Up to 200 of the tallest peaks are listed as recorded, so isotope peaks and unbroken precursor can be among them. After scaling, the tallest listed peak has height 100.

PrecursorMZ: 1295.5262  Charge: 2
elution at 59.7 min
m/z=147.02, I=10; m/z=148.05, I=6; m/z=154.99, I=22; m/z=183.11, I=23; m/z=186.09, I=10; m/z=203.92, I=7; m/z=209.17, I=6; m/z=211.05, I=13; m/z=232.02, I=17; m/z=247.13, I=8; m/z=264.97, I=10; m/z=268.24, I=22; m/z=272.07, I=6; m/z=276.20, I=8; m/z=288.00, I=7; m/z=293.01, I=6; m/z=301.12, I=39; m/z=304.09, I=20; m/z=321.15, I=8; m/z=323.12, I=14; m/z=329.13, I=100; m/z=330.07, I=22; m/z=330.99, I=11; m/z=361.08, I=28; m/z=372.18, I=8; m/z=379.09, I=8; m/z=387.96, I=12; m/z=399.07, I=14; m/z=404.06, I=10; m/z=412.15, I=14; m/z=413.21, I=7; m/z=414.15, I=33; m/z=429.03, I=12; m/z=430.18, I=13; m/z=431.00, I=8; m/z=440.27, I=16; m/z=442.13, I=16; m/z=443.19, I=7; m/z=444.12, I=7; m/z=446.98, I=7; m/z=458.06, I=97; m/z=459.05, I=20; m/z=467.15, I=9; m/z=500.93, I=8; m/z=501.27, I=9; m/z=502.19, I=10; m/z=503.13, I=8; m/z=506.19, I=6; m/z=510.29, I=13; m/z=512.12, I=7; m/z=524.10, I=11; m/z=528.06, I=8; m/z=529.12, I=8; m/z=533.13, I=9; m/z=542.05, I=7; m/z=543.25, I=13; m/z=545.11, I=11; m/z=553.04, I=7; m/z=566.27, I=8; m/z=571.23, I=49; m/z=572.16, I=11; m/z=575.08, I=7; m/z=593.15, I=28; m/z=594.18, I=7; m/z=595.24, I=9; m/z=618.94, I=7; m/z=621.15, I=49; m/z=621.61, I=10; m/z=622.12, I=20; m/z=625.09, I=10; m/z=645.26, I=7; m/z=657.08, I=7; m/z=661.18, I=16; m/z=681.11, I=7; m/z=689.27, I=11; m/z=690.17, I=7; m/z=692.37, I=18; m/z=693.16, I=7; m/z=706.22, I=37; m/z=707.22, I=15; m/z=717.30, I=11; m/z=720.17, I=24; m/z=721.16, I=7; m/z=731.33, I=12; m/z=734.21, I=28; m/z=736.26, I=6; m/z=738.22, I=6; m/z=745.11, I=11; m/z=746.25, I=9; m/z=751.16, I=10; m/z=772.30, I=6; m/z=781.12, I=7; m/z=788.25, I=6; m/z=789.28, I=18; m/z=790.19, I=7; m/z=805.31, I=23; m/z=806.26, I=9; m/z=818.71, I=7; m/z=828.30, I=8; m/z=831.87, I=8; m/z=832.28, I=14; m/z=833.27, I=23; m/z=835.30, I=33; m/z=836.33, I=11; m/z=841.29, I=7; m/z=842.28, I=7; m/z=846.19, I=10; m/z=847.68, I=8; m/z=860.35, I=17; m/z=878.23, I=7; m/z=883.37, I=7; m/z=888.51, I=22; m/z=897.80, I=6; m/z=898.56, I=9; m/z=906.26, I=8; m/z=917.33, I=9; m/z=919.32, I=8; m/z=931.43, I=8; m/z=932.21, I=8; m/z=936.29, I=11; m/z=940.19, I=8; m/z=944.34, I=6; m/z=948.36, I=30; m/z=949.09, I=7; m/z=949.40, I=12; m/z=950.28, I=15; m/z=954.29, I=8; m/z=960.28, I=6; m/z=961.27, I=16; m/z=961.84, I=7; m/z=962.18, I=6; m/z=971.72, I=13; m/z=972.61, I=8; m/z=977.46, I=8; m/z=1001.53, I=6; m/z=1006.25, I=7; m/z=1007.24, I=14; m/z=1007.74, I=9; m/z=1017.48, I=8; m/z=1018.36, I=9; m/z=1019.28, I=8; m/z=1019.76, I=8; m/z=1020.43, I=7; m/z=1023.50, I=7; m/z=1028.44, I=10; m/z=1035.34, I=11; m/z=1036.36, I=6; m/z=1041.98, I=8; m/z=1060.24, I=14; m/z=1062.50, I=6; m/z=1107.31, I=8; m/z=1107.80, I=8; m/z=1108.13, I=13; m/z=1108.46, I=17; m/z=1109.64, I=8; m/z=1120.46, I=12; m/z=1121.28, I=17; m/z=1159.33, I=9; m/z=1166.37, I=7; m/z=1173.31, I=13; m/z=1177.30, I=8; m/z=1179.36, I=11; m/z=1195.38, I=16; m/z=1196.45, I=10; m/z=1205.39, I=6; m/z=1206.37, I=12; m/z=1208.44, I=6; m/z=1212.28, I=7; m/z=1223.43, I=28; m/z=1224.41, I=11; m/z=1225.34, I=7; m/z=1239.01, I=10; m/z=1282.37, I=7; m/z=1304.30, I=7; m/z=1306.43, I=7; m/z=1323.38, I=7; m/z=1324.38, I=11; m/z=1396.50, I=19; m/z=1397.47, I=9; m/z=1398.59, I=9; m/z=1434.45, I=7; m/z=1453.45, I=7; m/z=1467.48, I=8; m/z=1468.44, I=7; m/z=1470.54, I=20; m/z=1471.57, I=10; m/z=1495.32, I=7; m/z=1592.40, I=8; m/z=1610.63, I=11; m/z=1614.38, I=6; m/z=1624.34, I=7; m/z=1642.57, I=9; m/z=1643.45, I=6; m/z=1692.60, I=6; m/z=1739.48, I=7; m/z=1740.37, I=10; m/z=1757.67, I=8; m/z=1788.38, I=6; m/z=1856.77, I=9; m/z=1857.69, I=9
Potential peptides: unassigned
Neutral mass: 2589.038 Da

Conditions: Cleaved with trypsin. Precursor fragmentation: HCD. Fragment tolerance: 0.5 m/z.